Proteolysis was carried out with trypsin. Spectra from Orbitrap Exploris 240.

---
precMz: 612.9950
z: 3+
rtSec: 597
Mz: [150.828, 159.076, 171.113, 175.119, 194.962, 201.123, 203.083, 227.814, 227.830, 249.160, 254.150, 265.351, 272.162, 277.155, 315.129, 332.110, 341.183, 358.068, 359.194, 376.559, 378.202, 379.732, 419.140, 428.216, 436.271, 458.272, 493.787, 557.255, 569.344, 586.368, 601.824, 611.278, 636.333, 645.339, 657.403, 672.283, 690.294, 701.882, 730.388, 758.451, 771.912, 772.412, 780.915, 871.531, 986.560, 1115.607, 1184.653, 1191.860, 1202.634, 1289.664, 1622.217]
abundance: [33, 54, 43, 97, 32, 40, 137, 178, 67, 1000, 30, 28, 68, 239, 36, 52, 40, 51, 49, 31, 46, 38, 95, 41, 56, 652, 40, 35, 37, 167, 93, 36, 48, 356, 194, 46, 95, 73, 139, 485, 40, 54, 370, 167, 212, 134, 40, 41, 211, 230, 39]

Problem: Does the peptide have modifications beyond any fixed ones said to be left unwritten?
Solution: No, there is none to report.

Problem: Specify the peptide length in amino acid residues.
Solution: Its length is 17 residues.

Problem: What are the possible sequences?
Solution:
1. YITGLSSEDITAKPSVR - very high, 99%

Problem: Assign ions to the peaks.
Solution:
159.08: internal TG
171.11: internal GL
175.12: y1
201.12: internal LS
249.16: a2
254.15: internal ITG-18
272.16: internal ITG
277.16: b2
332.11: internal SED
359.19: internal TGLS
378.20: b3
379.73: y7^2+
419.14: internal SSED
436.27: y8^2+
458.27: y4
493.79: y9^2+
569.34: y5-17
586.37: y5
601.82: y11^2+
636.33: y12-18^2+
645.34: y12^2+
657.40: y6
701.88: y13^2+
730.39: y14^2+
758.45: y7
771.91: y15-18^2+
772.41: y15-18^2+ isotope
780.92: y15^2+
871.53: y8
986.56: y9
1115.61: y10
1202.63: y11
1289.66: y12

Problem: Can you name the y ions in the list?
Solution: y1, y4, y5, y6, y7, y8, y9, y10, y11, y12, y13, y14 and y15.

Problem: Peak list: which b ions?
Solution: b2 and b3.

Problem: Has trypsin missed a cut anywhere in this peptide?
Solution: No missed sites.